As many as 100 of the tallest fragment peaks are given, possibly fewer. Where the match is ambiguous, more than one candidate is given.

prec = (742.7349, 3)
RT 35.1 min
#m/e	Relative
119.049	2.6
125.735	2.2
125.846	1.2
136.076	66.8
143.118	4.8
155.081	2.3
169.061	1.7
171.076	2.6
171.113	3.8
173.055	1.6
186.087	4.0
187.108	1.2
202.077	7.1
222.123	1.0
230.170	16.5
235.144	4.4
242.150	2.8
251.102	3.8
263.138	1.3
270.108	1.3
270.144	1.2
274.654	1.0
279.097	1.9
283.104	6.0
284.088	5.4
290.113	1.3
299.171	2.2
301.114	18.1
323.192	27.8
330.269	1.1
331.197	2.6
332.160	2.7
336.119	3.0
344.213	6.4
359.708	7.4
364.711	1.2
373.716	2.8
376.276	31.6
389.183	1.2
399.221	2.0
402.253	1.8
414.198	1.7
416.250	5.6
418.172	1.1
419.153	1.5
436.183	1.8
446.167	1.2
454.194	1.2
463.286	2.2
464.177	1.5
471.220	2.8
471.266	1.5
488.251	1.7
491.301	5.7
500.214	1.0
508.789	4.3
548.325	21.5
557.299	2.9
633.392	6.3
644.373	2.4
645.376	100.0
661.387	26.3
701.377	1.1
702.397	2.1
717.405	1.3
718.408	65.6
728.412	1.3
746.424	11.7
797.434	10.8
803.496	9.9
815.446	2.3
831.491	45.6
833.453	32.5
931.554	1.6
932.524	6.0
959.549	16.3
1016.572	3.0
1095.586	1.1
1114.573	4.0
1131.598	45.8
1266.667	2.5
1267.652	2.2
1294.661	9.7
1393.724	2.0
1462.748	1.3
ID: [TMT6plex]-NFGLGIQGDYVSTPGDK[TMT6plex] [firm]
Modified residues: a TMT 6/10/11-plex tag on the N-terminus and a TMT 6/10/11-plex tag on K17
Elemental formula: C94[13C]8H158N22[15N]2O31
Theoretical neutral mass: 2225.1734 Da
Precursor mass error: +4.3 ppm
Share of listed intensity explained: 87%
Bond coverage: 14 of 16
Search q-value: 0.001
Order not shown by the fragments: F2-L4
Peak annotations:
376.276,y1
491.301,y2
548.325,y3
645.376,y4
323.192,y4++
746.424,y5
373.716,y5++
833.453,y6
932.524,y7
1095.586,y8
344.213,b1
661.387,b4
718.408,b5
831.491,b6
959.549,b7
1016.572,b8
1131.598,b9
1294.661,b10
1393.724,b11
728.412,y5-H2O
364.711,y5-H2O++
815.446,y6-H2O
701.377,b5-NH3
1114.573,b9-NH3
1462.748,b12-H2O
463.286,a2
633.392,a4
803.496,a6
931.554,a7
1266.667,a10
143.118,internal GL-CO
155.081,internal PG
171.113,internal GL
173.055,internal GD
186.087,internal QG
187.108,internal VS
235.144,internal YV-CO
242.150,internal IQ
251.102,internal DY-CO
263.138,internal YV
270.108,internal PGD
279.097,internal DY
299.171,internal GIQ
301.114,internal QGD
336.119,internal GDY
414.198,internal IQGD
464.177,internal QGDY
136.076,imm Y
230.170,cleaved tag

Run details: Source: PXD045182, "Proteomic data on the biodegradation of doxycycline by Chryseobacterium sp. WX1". Sample species: Chryseobacterium sp. P567. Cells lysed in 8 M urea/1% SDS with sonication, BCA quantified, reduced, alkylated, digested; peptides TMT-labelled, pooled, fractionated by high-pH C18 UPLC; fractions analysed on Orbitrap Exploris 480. Sample details: strain: WX1; material: cells; time: 24 h; medium: doxycycline degradation medium. For digestion, trypsin was used. MS2 spectra: HCD, acquired on Orbitrap Exploris 480.